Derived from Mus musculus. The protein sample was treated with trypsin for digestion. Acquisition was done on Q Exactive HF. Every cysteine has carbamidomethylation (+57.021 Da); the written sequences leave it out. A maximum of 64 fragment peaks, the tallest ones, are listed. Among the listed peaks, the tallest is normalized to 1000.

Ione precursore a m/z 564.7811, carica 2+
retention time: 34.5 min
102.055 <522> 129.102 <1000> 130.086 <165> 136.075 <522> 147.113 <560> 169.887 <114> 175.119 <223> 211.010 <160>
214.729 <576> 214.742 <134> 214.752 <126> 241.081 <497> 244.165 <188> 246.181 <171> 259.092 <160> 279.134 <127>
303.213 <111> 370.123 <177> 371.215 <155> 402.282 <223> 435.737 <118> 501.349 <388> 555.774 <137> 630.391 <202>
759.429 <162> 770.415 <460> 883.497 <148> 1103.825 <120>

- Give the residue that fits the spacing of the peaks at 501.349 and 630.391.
  Gap: 129.042 | Match: glutamate (E) | Residue mass: 129.043

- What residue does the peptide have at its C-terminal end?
  Lysine, K.

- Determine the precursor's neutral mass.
  (m/z − 1.00728) × 2 = 1127.548 Da.

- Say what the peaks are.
  147.11 y1
303.21 y2
402.28 y3
501.35 y4
630.39 y5
759.43 y6
241.08 b2
370.12 b3
129.10 y1-H2O
130.09 y1-NH3
371.22 y6-H2O(2+)
435.74 y7-H2O(2+)
555.77 precursor-H2O(2+)
102.06 Imm-E

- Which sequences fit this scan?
  [Gln->pyro-Glu]-QEEEEVVRK, near certain, 99%